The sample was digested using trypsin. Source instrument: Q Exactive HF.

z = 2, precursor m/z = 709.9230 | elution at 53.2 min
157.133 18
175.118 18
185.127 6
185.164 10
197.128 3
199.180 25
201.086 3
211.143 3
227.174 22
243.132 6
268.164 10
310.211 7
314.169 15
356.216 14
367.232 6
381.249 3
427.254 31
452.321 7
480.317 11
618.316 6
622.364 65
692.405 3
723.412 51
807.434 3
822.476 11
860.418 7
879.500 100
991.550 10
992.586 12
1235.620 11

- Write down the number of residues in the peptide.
  It has 14 residues.

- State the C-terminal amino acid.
  Arginine, R.

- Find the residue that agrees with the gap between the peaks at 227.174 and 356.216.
  The interval measures 129.042 and matches glutamate (E), residue mass 129.043.

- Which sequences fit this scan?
  ILEAIGVTPPPGVR, secure, 99%

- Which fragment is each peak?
  175.12  y1
622.36  y6
723.41  y7
822.48  y8
879.50  y9
992.59  y10
227.17  b2
356.22  b3
427.25  b4
199.18  a2
157.13  int AI-CO
185.13  int AI
201.09  int EA
243.13  int LE
314.17  int LEA

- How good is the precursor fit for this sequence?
  Error +1.5 ppm vs. calculated m/z 709.9219.